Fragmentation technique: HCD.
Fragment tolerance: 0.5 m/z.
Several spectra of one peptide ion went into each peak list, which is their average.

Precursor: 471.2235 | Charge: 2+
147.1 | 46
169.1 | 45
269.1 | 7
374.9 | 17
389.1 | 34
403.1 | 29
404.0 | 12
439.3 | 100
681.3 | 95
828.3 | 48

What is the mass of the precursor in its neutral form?
(m/z − 1.00728) × 2 = 940.432 Da.

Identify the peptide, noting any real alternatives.
LM[+15.9949]EYQNK, probability 99%

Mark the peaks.
147.1 y1, 389.1 y3, 681.3 y5, 828.3 y6